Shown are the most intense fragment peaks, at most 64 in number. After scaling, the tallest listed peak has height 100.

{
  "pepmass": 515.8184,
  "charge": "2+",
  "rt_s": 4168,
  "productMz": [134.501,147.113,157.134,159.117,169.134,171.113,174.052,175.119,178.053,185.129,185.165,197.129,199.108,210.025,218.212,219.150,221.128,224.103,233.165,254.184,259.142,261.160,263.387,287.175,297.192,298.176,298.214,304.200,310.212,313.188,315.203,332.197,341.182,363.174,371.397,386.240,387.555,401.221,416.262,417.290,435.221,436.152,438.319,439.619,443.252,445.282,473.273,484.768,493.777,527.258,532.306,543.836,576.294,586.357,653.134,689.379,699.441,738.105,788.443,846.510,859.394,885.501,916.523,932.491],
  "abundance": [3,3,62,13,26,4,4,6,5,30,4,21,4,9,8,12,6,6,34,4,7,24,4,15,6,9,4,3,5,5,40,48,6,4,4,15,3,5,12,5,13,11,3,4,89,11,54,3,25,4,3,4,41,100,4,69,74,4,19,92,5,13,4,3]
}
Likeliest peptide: ALFLISAPAK (prob. 0.99)
Elemental formula: C50H83N11O12; Explained intensity: 54%; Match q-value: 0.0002; From protein: Tubulin-like protein CetZ (cetZ, A0A916NUN7); Organism: Dehalococcoides mccartyi; Precursor neutral mass: 1029.622 Da; Residues whose order the peaks leave open: A1-L2, P8-A9
Fragment annotation:
* 586.357 = y6
* 846.510 = y8
* 699.441 = y7
* 157.134 = a2
* 473.273 = y5
* 332.197 = b3
* 315.203 = y3
* 233.165 = int. LF-CO
* 185.129 = b2
* 261.160 = int. LF
* 386.240 = y4
* 445.282 = b4
* 298.176 = y3-NH3
* 297.192 = y3-H2O
* 417.290 = a4
* 147.113 = y1
* 304.200 = a3

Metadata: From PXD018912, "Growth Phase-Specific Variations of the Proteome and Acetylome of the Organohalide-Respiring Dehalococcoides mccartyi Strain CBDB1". The sample is from Dehalococcoides mccartyi CBDB1. Sample details: strain: CBDB1; material: cells; medium: carbonate-buffered synthetic medium with acetate, hydrogen and 1,2,3-trichlorobenzene. The proteins had been digested by trypsin.